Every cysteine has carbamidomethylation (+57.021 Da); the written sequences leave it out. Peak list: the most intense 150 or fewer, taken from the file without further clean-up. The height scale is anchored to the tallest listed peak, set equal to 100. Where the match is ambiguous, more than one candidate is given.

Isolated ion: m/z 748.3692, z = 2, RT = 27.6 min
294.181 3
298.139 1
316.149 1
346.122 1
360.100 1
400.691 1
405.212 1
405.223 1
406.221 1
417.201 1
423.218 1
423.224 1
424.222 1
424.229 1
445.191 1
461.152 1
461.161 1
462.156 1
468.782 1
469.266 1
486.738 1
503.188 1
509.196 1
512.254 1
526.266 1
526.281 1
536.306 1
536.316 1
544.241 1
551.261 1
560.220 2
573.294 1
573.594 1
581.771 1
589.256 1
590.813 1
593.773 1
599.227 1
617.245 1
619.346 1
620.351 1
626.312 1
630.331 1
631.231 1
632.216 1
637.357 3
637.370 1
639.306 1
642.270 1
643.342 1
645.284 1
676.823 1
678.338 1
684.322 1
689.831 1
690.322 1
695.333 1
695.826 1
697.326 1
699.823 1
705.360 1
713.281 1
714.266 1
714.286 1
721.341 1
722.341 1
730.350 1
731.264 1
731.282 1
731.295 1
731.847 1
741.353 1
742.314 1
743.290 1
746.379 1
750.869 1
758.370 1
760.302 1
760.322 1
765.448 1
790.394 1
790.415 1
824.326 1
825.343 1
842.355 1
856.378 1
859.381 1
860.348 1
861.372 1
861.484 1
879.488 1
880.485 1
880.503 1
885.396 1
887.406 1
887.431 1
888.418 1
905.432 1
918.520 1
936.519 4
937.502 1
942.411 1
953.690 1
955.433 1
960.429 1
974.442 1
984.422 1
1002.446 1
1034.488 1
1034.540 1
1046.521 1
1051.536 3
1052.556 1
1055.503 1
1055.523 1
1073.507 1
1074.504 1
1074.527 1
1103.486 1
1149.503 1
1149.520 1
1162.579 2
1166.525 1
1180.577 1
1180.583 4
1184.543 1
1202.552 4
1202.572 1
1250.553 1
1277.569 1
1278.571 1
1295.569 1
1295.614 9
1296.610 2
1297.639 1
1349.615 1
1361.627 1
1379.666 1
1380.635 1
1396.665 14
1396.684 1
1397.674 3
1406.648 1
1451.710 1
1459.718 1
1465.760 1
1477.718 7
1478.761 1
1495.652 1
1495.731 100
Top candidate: VTDEDGNKTIEFK [0.99]
Formula: C64H102N16O25; Theoretical neutral mass: 1494.7202 Da; Explained intensity: 81%; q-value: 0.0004; Neutral mass: 1494.724 Da; Order not fixed by the main ion series: none
Identified fragments:
y2 294.181
y3 423.224
y4 536.306
y5 637.357
y6 765.448
y7 879.488
y8 936.519
y9 1051.536
y9++ 526.281
y10 1180.583
y11 1295.614
y12 1396.665
b3 316.149
b4 445.191
b5 560.220
b6 617.245
b7 731.282
b8 859.381
b9 960.429
b10 1073.507
b11 1202.552
b12 1349.615
y3-H2O 405.212
y5-H2O 619.346
y7-H2O 861.484
y10-H2O 1162.579
y11-H2O++ 639.306
y12-H2O++ 689.831
y12-NH3++ 690.322
b3-H2O 298.139
b6-H2O 599.227
b7-H2O 713.281
b7-NH3 714.266
b8-NH3 842.355
b9-H2O 942.411
b10-H2O 1055.503
b11-H2O 1184.543
a4 417.201
p 1495.731
int. TDE 346.122
int. TDED 461.152
y3 isotope 424.229
y5-H2O isotope 620.351
b7-H2O isotope 714.286
y7 isotope 880.485
b10 isotope 1074.504
y11 isotope 1296.610
y12 isotope 1397.674

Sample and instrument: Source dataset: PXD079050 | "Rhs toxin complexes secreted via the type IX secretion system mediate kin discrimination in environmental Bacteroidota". Sample origin: Chryseobacterium nematophagum. Sample conditions: material: culture supernatant (secreted proteins); genotype: wild type; time: overnight culture; extract: TCA precipitation. The digest was prepared with trypsin. MS used: timsTOF HT.